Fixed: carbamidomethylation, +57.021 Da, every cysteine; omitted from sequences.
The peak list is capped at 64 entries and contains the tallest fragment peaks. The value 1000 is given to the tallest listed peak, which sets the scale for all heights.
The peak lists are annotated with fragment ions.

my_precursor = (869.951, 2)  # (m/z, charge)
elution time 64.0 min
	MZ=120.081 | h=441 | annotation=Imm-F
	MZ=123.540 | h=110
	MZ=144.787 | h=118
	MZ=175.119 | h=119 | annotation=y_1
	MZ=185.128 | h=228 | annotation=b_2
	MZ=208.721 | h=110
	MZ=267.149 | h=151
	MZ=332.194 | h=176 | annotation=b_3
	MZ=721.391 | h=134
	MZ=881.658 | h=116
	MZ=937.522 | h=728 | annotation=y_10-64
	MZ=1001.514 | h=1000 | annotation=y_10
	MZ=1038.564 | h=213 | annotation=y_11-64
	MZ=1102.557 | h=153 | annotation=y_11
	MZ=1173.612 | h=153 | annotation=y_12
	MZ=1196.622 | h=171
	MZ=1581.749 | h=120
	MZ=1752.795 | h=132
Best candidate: IAFFSATPQGGGVALM(+15.99)R (0.90)
PTMs: oxidation on M16
Elemental formula: C78H123N21O22S
Explained intensity: 73%
Precursor neutral mass: 1737.887 Da
Order not fixed by the main ion series: I1-A2, F4-S5, P8-M16

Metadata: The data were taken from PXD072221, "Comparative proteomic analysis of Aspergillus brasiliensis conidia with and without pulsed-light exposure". Sample from Aspergillus brasiliensis CBS 101740. The sample: strain: CBS 101740; material: conidia; treatment: untreated control; dose: 0 J/cm2. Digestion enzyme: trypsin. Run on Q Exactive HF.